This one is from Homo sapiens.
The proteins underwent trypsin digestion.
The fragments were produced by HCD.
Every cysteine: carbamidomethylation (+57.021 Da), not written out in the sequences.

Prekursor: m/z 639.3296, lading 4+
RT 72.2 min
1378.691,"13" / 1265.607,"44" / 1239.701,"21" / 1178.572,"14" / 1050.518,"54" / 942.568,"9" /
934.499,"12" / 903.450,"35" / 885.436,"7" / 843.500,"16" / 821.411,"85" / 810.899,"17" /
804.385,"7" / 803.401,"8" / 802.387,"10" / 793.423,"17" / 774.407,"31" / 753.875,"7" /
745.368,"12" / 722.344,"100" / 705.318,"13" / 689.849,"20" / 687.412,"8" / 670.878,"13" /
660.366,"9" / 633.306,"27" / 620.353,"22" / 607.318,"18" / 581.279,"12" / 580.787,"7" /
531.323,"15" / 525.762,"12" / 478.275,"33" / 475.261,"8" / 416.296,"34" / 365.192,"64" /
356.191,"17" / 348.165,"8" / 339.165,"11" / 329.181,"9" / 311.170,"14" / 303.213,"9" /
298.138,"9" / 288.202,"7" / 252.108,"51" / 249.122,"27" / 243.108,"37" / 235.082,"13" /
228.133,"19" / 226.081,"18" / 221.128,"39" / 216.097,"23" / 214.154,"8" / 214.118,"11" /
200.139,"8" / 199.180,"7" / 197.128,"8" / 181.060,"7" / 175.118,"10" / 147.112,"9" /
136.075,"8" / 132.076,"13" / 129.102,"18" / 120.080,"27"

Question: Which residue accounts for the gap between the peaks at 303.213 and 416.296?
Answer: For a gap of 113.083, the match is leucine or isoleucine (L/I), with residue mass 113.084.

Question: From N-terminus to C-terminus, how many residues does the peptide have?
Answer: 21 amino acid residues.

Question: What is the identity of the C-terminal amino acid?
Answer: K, lysine.

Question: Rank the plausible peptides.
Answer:
  NHLIEDVLNQLSQFENEDLRK (0.99)

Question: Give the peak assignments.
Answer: 147.11: y(1), 303.21: y(2), 416.30: y(3), 531.32: y(4), 660.37: y(5), 774.41: y(6), 903.45: y(7), 1050.52: y(8), 525.76: y(8)++, 1178.57: y(9), 1265.61: y(10), 633.31: y(10)++, 1378.69: y(11), 689.85: y(11)++, 753.88: y(12)++, 810.90: y(13)++, 252.11: b(2), 365.19: b(3), 478.28: b(4), 607.32: b(5), 722.34: b(6), 821.41: b(7), 934.50: b(8), 803.40: b(20)+++, 129.10: y(1)-H2O, 200.14: y(3)-NH3++, 885.44: y(7)-H2O, 580.79: y(9)-H2O++, 581.28: y(9)-NH3++, 745.37: y(12)-NH3++, 802.39: y(13)-NH3++, 235.08: b(2)-NH3, 348.17: b(3)-NH3, 705.32: b(6)-NH3, 804.39: b(7)-NH3, 216.10: internal SQ, 228.13: internal LN, 243.11: internal NQ, 311.17: internal QLS-H2O, 329.18: internal QLS, 356.19: internal LNQ, 120.08: Imm-F

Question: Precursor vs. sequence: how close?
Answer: theoretical_mz=639.3279; error=+2.7 ppm.